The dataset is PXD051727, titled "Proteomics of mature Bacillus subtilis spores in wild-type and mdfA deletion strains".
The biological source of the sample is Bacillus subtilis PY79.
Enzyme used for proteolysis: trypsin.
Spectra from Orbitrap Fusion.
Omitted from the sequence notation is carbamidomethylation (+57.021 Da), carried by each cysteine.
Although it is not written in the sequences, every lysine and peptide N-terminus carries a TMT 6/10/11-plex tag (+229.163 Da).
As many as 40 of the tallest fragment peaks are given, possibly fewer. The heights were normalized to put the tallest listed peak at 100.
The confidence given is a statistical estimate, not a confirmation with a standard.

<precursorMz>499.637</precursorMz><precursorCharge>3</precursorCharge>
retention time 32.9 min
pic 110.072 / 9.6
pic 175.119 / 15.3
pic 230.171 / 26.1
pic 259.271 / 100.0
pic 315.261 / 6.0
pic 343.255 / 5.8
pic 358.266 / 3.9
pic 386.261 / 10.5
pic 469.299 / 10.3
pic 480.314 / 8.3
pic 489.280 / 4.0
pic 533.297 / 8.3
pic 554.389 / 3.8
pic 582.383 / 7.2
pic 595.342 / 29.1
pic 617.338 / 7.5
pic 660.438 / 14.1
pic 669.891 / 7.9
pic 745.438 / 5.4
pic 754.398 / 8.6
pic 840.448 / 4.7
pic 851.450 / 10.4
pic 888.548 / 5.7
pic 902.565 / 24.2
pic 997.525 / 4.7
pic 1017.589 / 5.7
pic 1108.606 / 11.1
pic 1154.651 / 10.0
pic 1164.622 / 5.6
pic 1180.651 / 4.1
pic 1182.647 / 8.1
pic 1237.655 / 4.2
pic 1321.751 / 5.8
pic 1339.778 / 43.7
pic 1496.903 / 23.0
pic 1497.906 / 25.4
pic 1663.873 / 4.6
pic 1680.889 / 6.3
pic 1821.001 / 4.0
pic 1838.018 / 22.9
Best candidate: LHDLEGAKR, 0.99
Explained intensity: 39%
Protein: S-ribosylhomocysteine lyase (luxS, O34667)
Location: 131-139
Taxon: Bacillus subtilis
Precursor neutral mass: 1495.889 Da
Residues whose order the peaks leave open: L4-E5, G6-K8
Peak assignments:
595.34	b(3)
230.17	intact tag
1497.91	prec+i
902.57	y(6)
1496.90	prec
175.12	y(1)
660.44	y(4)
1154.65	y(8)
110.07	imm H
480.31	b(2)
315.26	a(1)
343.26	b(1)
1017.59	y(7)
Apparently also in the isolation window: GVM(ox)IPHQNVTR, 3+, precursor 499.61. Ions: b(2) 386.26, y(4) 489.28, b(3) 533.30, y(5) 617.34, y(6) 754.40, y(7) 851.45